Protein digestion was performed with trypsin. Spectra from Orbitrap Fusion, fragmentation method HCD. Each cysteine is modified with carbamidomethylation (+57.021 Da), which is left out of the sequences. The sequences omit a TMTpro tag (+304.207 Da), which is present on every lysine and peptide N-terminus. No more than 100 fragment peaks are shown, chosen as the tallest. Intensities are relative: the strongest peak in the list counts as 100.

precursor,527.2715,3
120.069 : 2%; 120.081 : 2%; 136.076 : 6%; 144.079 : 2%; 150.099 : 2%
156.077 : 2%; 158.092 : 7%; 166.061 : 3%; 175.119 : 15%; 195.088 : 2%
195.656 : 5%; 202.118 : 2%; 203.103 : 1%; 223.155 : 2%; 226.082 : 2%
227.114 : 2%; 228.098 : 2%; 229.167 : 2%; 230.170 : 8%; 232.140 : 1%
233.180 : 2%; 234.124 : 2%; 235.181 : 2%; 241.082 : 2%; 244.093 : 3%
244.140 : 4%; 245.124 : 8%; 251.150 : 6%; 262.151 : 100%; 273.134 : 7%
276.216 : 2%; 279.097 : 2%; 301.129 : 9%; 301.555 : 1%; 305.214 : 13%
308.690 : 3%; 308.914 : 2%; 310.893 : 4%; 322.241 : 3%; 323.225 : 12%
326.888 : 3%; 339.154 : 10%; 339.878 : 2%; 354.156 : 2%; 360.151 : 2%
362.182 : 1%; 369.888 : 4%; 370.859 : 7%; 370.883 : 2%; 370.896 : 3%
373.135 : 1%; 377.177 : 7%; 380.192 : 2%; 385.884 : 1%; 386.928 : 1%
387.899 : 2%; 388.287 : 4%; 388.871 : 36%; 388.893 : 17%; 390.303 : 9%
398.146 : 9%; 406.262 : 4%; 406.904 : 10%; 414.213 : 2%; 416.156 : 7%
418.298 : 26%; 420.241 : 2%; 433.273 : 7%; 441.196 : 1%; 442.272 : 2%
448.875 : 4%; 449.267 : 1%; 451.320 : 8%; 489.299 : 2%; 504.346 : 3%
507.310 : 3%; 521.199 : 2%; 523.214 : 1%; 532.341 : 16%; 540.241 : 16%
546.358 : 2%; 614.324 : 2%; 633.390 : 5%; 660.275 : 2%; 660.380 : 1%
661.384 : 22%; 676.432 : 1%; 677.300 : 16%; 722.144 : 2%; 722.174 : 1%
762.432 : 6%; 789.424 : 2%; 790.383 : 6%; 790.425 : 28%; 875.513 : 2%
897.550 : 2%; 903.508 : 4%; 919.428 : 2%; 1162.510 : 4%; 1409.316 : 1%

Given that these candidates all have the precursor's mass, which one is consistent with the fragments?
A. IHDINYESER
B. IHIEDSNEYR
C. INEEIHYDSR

Result: C, INEEIHYDSR. The b and y ions that match come to 4 for A, 3 for B and 14 for C.

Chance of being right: 0.99
Assignments: 262.151 [y2]; 790.425 [b4]; 418.298 [b1]; 661.384 [b3]; 532.341 [b2]; 540.241 [y4]; 677.300 [y5]; 175.119 [y1]; 305.214 [intact tag]; 339.154 [y5 2+]; 390.303 [a1]; 301.129 [int(HY)]; 245.124 [y2-NH3]; 377.177 [y3]; 416.156 [int(HYD)]; 158.092 [y1-NH3]; 273.134 [int(HY-CO)]; 790.383 [y6]; 136.076 [immonium Y]; 251.150 [int(IH)]; 762.432 [a4]; 633.390 [a3]; 1162.510 [y9]; 244.140 [y2-H2O]; 903.508 [b5]; 244.093 [int(NE)]; 504.346 [a2]; 226.082 [int(NE-H2O)]; 279.097 [int(YD)]; 875.513 [a5]; 414.213 [int(IHY)]; 660.275 [y5-NH3]; 360.151 [y3-NH3]; 380.192 [int(EIH)]; 223.155 [int(IH-CO)]; 919.428 [y7]; 362.182 [int(EIH-H2O)]; 523.214 [y4-NH3]; 373.135 [int(NEE)]